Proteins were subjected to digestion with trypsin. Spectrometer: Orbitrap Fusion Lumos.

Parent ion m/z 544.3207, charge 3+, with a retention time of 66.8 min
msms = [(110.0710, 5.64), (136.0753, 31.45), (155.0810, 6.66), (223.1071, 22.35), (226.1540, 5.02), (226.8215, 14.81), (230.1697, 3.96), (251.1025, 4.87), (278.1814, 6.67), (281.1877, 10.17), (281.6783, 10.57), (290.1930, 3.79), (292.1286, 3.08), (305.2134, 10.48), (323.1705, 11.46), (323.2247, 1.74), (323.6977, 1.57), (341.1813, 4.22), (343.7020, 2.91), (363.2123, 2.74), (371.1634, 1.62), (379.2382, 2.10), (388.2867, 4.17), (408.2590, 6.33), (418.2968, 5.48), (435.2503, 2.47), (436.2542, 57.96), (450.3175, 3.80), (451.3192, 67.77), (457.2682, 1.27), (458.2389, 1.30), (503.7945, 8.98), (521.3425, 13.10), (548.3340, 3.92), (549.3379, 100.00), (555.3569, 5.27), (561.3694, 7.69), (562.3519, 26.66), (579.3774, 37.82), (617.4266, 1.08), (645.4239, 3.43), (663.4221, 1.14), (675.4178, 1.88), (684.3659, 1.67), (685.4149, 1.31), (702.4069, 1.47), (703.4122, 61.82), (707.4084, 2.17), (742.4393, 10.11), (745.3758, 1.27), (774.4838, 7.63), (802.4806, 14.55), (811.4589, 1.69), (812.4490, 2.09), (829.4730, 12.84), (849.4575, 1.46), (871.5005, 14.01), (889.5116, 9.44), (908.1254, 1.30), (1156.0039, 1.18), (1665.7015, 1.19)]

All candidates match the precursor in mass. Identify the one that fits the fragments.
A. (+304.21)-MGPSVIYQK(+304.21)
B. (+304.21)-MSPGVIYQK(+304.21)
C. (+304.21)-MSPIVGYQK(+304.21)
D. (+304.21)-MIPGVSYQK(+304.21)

Final answer: D, (+304.21)-MIPGVSYQK(+304.21). Matched b and y ions: 6 for A, 6 for B, 6 for C and 10 for D.

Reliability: very strong, 99%
Labelled peaks:
451.3192: y1
579.3774: y2
290.1930: y2++
742.4393: y3
829.4730: y4
436.2542: b1
549.3379: b2
703.4122: b4
802.4806: b5
889.5116: b6
561.3694: y2-H2O
562.3519: y2-NH3
281.6783: y2-NH3++
363.2123: y3-NH3++
811.4589: y4-H2O
812.4490: y4-NH3
871.5005: b6-H2O
408.2590: a1
521.3425: a2
675.4178: a4
774.4838: a5
155.0810: int PG
223.1071: int SY-CO
251.1025: int SY
292.1286: int YQ
341.1813: int PGVS
136.0753: imm(Y)
305.2134: cleaved tag